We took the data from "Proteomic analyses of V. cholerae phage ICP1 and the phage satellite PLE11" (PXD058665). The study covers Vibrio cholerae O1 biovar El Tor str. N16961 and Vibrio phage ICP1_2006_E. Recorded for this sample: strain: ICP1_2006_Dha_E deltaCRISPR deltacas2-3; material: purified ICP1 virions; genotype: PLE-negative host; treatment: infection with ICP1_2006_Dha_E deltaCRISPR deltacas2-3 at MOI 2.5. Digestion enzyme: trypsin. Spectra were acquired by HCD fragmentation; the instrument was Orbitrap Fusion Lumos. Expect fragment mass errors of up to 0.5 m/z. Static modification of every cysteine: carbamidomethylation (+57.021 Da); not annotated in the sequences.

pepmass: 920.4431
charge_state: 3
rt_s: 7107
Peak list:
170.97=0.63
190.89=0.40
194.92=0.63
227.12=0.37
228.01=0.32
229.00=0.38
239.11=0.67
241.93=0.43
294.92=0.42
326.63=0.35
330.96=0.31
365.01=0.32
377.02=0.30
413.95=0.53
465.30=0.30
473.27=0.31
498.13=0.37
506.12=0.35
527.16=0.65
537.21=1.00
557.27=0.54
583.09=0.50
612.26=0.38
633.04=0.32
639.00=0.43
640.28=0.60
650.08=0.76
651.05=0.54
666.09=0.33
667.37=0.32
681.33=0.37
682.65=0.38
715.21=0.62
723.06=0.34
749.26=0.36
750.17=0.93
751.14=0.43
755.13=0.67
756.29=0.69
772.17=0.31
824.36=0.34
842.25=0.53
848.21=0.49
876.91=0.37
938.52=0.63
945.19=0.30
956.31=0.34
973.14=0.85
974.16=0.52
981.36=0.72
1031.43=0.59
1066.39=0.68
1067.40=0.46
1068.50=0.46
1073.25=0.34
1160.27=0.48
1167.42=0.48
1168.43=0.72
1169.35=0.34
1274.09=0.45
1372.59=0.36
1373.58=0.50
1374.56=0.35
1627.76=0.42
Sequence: RQEIIDSMGENNGFTSMVVLCTTR with an M+1 precursor
Probability correct: 45%
Next best: RQEIIDSMGENN(deam)GFTSMVVLCTTR (25%); RQEIIDSMGEN(deam)NGFTSMVVLCTTR (10%)
Observed mass: 2758.307 Da (M+1 peak)
Labelled peaks, assuming the first:
- y3, 377.02
- b3, 413.95
- b4, 527.16
- y4, 537.21
- b5, 640.28
- y5, 650.08
- b13²⁺, 723.06
- y6, 749.26
- b6, 755.13
- b7, 842.25
- y7, 848.21
- a8, 945.19
- b17²⁺ or b8-NH3, 956.31
- b8, 973.14
- b8+i, 974.16
- y9, 1066.39
- y9+i, 1067.40
- y10, 1167.42